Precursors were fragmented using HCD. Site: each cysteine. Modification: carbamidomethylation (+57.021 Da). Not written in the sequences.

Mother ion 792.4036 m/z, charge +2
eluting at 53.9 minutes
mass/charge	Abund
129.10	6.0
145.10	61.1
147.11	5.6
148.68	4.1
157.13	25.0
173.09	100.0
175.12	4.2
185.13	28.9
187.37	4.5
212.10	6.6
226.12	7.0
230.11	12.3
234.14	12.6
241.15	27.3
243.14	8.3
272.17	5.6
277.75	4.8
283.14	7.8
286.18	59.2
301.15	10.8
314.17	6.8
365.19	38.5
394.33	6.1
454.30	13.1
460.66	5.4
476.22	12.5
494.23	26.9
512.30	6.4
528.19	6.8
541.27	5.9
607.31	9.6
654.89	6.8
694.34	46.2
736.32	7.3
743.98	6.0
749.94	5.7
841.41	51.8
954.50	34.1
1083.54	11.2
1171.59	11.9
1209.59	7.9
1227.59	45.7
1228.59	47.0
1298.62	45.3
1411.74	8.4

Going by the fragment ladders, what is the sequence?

A precursor at m/z 792.4036 with charge 2+ means a neutral mass of 1582.793 Da.

y ladder from the C-terminus, baseline water + proton = 19.018:
y1 147.11: +128.09 = K
y2 234.14: +87.03 = S
y3 365.19: +131.05 = M
y4 494.23: +129.04 = E
y5 607.31: +113.08 = L/I
y6 694.34: +87.03 = S
y7 841.41: +147.07 = F
y8 954.50: +113.09 = L/I
y9 1083.54: +129.04 = E
y11 1227.59: +144.05 = a gap, perhaps G + S
y12 1298.62: +71.03 = A
What is left from the last y ion to MH+: 285.18 = a stretch of undetermined residues

With a proton (1.007) as the starting point, the b ladder from the N-terminus reads:
b2 173.09: +172.08 = a gap, perhaps A + T
b3 286.18: +113.09 = L/I

Putting the steps together: [172.08]LA[144.05]ELFSLEMSK. This is not a full sequence. Any L could be I.

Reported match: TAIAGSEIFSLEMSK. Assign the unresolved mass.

172.08 = TA (calculated 172.085)
144.05 = GS (calculated 144.053)
Peptide mass: 1582.791 Da (calculated).

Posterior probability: 99%
Annotated peaks: y1 = 147.11, y2 = 234.14, y3 = 365.19, y4 = 494.23, y5 = 607.31, y6 = 694.34, y7 = 841.41, y8 = 954.50, y9 = 1083.54, y11 = 1227.59, y12 = 1298.62, y13 = 1411.74, b2 = 173.09, b3 = 286.18, y1-H2O = 129.10, y4-H2O = 476.22, y11-H2O = 1209.59, a2 = 145.10, AI-CO internal = 157.13, AI internal = 185.13, EI internal = 243.14